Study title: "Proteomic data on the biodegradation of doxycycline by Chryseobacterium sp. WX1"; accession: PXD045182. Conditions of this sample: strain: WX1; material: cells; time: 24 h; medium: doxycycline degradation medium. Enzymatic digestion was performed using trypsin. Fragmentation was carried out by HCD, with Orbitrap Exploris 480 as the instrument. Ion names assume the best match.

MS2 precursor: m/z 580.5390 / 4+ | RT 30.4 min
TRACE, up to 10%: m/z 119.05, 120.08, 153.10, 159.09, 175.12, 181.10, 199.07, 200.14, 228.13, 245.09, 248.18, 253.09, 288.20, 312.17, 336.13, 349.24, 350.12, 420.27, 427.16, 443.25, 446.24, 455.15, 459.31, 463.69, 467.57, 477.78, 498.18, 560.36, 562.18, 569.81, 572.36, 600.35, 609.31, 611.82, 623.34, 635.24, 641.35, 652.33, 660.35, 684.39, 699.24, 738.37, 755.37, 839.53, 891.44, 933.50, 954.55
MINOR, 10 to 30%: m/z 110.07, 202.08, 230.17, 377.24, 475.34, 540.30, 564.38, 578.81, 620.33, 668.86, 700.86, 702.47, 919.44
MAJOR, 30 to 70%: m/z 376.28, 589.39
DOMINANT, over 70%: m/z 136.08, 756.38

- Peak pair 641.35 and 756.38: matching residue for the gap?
  Observed 115.03, residue mass 115.03, matched to aspartate (D).

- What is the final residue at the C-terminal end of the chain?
  Lysine (K).

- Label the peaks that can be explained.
  - y1 +K[+229.1629], 376.28
- y2 +V, 475.34
- y3 +N, 589.39
- y4 +I, 702.47
- y5 +H, 839.53
- y5²⁺, 420.27
- y6 +D, 954.55
- y6²⁺, 477.78
- y8²⁺ +SD, 578.81
- y9²⁺ +M[+15.9949], 652.33
- y10²⁺ +P, 700.86
- y10³⁺, 467.57
- b1 +[+229.1629]-F, 377.24
- b2 +Y, 540.30
- b3 +T, 641.35
- b4 +D, 756.38
- b5 +Y, 919.44
- y3-NH3, 572.36
- y8-H2O²⁺, 569.81
- y9-CH4SO²⁺, 620.33
- y10-CH4SO²⁺, 668.86
- b3-H2O, 623.34
- b4-H2O, 738.37
- a1, 349.24
- a5, 891.44
- int(IN-CO), 200.14
- int(IN), 228.13
- int(PM[+15.9949]), 245.09
- int(DH), 253.09
- int(SDDH), 455.15
- int(PM[+15.9949]SDD), 562.18
- int(PM[+15.9949]SDDH), 699.24
- imm H, 110.07
- imm F, 120.08
- imm Y, 136.08
- cleaved tag, 230.17

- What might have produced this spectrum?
  - [+229.1629]-FYTDYPM[+15.9949]SDDHINVK[+229.1629] [firm, 99%]

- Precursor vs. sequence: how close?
  The m/z should be 580.5396 in theory, so the error is -1.1 ppm.

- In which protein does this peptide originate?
  Exonuclease domain-containing protein (EG352_19355, A0AAD0Z3X7, Chryseobacterium indologenes), residues 117 to 131; the same sequence is also encoded elsewhere (other genes: 1).